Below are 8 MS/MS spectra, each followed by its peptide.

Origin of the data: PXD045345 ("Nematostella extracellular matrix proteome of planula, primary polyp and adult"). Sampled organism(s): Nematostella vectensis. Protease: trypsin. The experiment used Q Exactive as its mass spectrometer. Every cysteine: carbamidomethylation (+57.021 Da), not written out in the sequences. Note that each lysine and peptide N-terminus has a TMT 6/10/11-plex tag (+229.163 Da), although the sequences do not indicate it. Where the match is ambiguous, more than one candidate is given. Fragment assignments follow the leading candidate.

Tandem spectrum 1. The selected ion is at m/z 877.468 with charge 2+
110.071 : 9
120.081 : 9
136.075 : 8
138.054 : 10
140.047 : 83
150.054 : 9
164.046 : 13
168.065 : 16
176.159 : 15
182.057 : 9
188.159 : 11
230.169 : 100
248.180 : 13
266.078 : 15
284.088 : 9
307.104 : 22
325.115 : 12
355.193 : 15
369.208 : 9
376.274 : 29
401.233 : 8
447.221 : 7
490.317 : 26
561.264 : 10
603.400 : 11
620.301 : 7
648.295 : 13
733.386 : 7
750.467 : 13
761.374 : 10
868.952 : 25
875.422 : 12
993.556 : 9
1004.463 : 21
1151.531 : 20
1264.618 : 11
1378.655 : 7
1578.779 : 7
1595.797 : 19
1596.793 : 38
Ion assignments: 120.081 immonium F | 230.169 intact tag | 376.274 y1 | 447.221 b2 | 490.317 y2 | 561.264 b3 | 603.400 y3 | 620.301 a4 | 648.295 b4 | 733.386 a5 | 750.467 y4 | 761.374 b5 | 868.952 precursor-NH3^2+ | 875.422 b6 | 993.556 y6 | 1004.463 b7 | 1151.531 b8 | 1264.618 b9 | 1378.655 b10
Peptide: GCNSLNEFINK 0.99
Elemental formula: C70[13C]8H126N18[15N]2O23S; Stretches of unproven order: G1-C2

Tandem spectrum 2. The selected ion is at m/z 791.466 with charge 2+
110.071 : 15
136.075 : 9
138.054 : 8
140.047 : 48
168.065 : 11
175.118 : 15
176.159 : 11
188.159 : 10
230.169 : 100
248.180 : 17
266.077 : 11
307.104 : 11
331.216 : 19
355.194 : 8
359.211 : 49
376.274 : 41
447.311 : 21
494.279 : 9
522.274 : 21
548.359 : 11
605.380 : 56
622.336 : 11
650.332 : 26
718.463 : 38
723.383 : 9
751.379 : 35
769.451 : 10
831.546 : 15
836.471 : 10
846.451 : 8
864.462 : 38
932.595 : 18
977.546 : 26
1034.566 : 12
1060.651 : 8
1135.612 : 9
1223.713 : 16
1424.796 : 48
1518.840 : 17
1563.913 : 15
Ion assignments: 136.075 immonium Y | 230.169 intact tag | 331.216 a1 | 359.211 b1 | 376.274 y1 | 447.311 y2 | 494.279 a2 | 522.274 b2 | 548.359 y3 | 605.380 y4 | 622.336 a3 | 650.332 b3 | 718.463 y5 | 723.383 a4 | 751.379 b4 | 831.546 y6 | 836.471 a5 | 846.451 b5-H2O | 864.462 b5 | 932.595 y7 | 977.546 b6 | 1034.566 b7 | 1060.651 y8 | 1135.612 b8 | 1223.713 y9
Peptide: EYQTLLGTAK 0.99
Elemental formula: C66[13C]8H122N14[15N]2O21; Stretches of unproven order: none

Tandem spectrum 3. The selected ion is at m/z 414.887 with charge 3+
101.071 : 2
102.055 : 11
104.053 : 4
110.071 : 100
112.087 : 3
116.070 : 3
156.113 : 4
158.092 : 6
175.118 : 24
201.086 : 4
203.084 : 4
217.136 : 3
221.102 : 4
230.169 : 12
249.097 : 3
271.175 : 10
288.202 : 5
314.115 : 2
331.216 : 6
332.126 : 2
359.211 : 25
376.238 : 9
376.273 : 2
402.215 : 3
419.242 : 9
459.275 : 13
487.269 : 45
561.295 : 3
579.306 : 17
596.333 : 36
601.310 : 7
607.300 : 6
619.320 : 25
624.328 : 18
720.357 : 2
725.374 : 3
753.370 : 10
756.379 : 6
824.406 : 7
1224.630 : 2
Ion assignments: 101.071 immonium Q | 102.055 immonium E | 104.053 immonium M | 110.071 immonium H | 112.087 immonium R-NH3 | 158.092 y1-NH3 | 175.118 y1 | 201.086 internal EA | 203.084 internal AM | 230.169 intact tag | 271.175 y2-NH3 | 288.202 y2 | 314.115 internal EAM-H2O | 331.216 a1 | 332.126 internal EAM | 359.211 b1 | 402.215 y3-NH3 | 419.242 y3 | 459.275 a2 | 487.269 b2 | 596.333 a3 | 601.310 y5-H2O | 607.300 b3-NH3 | 619.320 y5 | 624.328 b3 | 725.374 a4 | 753.370 b4 | 756.379 y6 | 824.406 b5
Peptide: EQHEAMLR 0.99
Elemental formula: C49[13C]4H88N15[15N]O16S; Stretches of unproven order: none

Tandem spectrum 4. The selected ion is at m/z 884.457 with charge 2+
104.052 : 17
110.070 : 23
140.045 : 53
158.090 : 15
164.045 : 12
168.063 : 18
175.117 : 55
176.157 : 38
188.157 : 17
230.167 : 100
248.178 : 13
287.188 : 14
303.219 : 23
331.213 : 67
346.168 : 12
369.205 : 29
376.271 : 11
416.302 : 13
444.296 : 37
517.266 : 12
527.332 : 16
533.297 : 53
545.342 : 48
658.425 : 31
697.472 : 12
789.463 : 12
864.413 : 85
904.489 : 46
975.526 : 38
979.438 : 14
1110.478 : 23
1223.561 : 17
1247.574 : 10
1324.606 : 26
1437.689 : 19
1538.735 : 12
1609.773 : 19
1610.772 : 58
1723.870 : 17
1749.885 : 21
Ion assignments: 104.052 immonium M | 158.090 y1-NH3 | 175.117 y1 | 230.167 intact tag | 303.219 a1 | 331.213 b1 | 346.168 y3-NH3 | 416.302 a2 | 444.296 b2 | 527.332 b3-H2O | 533.297 y5 | 545.342 b3 | 658.425 b4 | 789.463 b5 | 864.413 y8 | 904.489 b6 | 975.526 b7 | 979.438 y9 | 1110.478 y10 | 1223.561 y11 | 1324.606 y12 | 1437.689 y13
Peptide: TLTIMDAMEGLSTR 0.99
Elemental formula: C71[13C]4H131N18[15N]O25S2; Stretches of unproven order: M8-E9, G10-T13

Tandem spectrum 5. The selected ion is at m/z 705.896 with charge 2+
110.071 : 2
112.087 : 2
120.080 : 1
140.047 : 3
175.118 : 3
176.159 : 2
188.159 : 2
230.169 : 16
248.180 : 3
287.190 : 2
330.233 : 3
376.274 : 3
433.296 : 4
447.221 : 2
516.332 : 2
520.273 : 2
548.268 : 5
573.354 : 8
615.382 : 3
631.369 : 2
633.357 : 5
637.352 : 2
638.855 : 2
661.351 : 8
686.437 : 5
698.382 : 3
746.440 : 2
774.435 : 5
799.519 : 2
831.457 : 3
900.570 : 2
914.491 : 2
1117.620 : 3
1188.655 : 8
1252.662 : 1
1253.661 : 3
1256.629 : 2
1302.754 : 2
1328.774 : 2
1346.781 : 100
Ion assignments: 230.169 intact tag | 287.190 b1 | 376.274 y1 | 433.296 y2 | 447.221 b2 | 516.332 y3-CH4SO | 520.273 a3 | 548.268 b3 | 573.354 y4-CH4SO | 633.357 a4 | 637.352 y4 | 661.351 b4 | 686.437 y5-CH4SO | 746.440 a5 | 774.435 b5 | 799.519 y6-CH4SO | 831.457 b6 | 900.570 y7-CH4SO | 914.491 b7-CH4SO
Peptide: GCTILGM[+15.9949]GK 0.99
Elemental formula: C54[13C]8H109N13[15N]2O17S2; Stretches of unproven order: none

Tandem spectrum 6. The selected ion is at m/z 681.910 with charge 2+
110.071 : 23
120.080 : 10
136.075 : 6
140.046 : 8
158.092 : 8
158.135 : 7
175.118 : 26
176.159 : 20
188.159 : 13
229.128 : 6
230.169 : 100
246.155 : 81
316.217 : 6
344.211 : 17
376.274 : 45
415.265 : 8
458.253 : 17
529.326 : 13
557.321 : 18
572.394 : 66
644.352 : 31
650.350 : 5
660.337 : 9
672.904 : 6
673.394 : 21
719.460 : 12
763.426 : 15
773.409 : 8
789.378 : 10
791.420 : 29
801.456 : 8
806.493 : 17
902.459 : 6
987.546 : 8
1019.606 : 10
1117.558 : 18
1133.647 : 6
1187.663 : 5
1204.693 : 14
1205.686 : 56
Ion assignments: 120.080 immonium F | 230.169 intact tag | 316.217 a1 | 344.211 b1 | 376.274 y1 | 458.253 b3 | 529.326 a4 | 557.321 b4 | 572.394 y3 | 644.352 b5 | 672.904 precursor-H2O^2+ | 673.394 precursor-NH3^2+ | 719.460 y4 | 763.426 a6 | 773.409 b6-H2O | 791.420 b6 | 806.493 y5 | 987.546 b8 | 1019.606 y8
Peptide: NGGVSFPVK 0.99
Elemental formula: C57[13C]8H105N13[15N]2O16; Stretches of unproven order: P7-V8

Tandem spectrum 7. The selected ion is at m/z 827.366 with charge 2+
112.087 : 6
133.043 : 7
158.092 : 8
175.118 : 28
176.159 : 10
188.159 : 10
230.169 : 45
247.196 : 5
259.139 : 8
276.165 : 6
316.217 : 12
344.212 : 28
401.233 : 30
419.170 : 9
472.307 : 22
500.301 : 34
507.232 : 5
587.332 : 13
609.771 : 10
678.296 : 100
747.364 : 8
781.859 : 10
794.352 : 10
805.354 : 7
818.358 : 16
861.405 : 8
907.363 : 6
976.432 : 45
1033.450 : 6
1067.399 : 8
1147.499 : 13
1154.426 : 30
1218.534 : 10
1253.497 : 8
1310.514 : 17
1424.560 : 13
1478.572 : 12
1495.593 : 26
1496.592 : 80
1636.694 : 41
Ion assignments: 112.087 immonium R-NH3 | 133.043 immonium C(cam) | 158.092 y1-NH3 | 175.118 y1 | 230.169 intact tag | 259.139 y2-NH3 | 276.165 y2 | 316.217 a1 | 344.212 b1 | 401.233 b2 | 419.170 y3-NH3 | 472.307 a3 | 500.301 b3 | 507.232 y4 | 587.332 b4 | 678.296 y6 | 747.364 b5 | 818.358 precursor-H2O^2+ | 861.405 b6 | 907.363 y8 | 976.432 b7 | 1033.450 b8 | 1067.399 y9 | 1147.499 b9 | 1154.426 y10 | 1218.534 b10 | 1253.497 y11 | 1310.514 y12
Peptide: NGVSCNDGNACTR 0.99
Elemental formula: C59[13C]4H105N22[15N]O25S2; Stretches of unproven order: none

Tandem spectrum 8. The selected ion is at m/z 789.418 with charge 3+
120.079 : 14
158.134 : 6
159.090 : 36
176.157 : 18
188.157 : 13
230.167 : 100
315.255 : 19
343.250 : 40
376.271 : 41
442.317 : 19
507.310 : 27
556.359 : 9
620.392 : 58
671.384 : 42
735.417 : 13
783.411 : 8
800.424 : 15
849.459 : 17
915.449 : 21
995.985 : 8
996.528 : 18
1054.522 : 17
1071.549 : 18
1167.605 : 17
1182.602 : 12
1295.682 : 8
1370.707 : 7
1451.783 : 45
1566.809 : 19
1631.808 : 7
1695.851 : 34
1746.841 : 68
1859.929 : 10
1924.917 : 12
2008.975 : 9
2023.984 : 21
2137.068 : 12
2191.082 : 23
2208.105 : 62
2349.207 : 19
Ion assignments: 120.079 immonium F | 159.090 immonium W | 230.167 intact tag | 315.255 a1 | 343.250 b1 | 376.271 y1 | 442.317 b2 | 507.310 y2 | 556.359 b3 | 620.392 y3 | 671.384 b4 | 735.417 y4 | 783.411 precursor-H2O^3+ | 800.424 b5 | 849.459 y5 | 915.449 b6 | 995.985 b14^2+ | 996.528 y6 | 1054.522 b7-NH3 | 1071.549 b7 | 1167.605 b8-NH3 | 1182.602 y7 | 1295.682 y8 | 1370.707 b9 | 1451.783 y9 | 1566.809 y10 | 1631.808 b11 | 1695.851 y11 | 1746.841 b12 | 1859.929 b13 | 1924.917 y13 | 2023.984 y14
Peptide: LVNDEDRLWFNDLMK 0.99
Elemental formula: C101[13C]8H170N24[15N]2O30S; Stretches of unproven order: none